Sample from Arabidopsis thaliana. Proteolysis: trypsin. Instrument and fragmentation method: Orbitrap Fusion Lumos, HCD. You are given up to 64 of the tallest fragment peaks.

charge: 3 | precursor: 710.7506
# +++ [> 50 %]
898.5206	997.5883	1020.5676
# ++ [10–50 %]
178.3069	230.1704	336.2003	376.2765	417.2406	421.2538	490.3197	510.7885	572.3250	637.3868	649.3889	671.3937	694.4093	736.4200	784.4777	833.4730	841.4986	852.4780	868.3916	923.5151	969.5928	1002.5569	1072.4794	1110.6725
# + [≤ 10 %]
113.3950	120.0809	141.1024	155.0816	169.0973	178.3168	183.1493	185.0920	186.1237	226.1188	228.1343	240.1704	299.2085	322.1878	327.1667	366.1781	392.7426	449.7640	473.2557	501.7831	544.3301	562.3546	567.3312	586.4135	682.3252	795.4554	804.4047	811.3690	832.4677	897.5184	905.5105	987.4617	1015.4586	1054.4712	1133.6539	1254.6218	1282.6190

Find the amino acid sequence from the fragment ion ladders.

For the precursor at m/z 710.7506 in charge state 3+, the neutral mass is 2129.230 Da.

From the C-terminus, the y series, with water plus one proton (19.018) as its origin:
y1 376.2765: +357.2587 = K(+229.16)
y2 490.3197: +114.0432 = N
y3 637.3868: +147.0671 = F
y4 694.4093: +57.0225 = G
y5 795.4554: +101.0461 = T
y6 852.4780: +57.0226 = G
y7 923.5151: +71.0371 = A
y8 1020.5676: +97.0525 = P
y9 1133.6539: +113.0863 = L/I
Gap from the last y ion to MH+: 996.58 = a gap (residues unknown)

b ladder (N-terminus first), start = proton (1.007):
b2 473.2557: +472.2484 = a mass that would fit D + Q, or E + N, or G + W, after taking off the terminal +229.16
b3 572.3250: +99.0693 = V
b4 671.3937: +99.0687 = V
b5 784.4777: +113.0840 = L/I
b6 841.4986: +57.0209 = G
b7 898.5206: +57.0220 = G
b8 997.5883: +99.0677 = V
b9 1110.6725: +113.0842 = L/I

What the steps support is [472.2484 Da]VVLGGVLPAGTGFNK[TMT6plex]; they leave the rest open. L = Leu or Ile.

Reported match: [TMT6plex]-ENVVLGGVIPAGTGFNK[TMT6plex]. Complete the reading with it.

The gap of 472.2484 is [TMT6plex]-EN, calculated 472.248.
Total: 2129.225 Da calculated, 2129.230 Da from the precursor.

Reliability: 99%
Ion assignments:
120.0809: immonium F
141.1024: PA-CO internal
169.0973: PA internal
226.1188: PAG internal
228.1343: LGG internal
230.1704: tag ion
327.1667: PAGT internal
376.2765: y_1
473.2557: b_2
490.3197: y_2
501.7831: y_8-H2O^2
510.7885: y_8^2
544.3301: a_3
567.3312: y_9^2
572.3250: b_3
637.3868: y_3
671.3937: b_4
694.4093: y_4
784.4777: b_5
795.4554: y_5
841.4986: b_6
852.4780: y_6
898.5206: b_7
905.5105: y_7-H2O
923.5151: y_7
969.5928: a_8
997.5883: b_8
1002.5569: y_8-H2O
1020.5676: y_8
1110.6725: b_9
1133.6539: y_9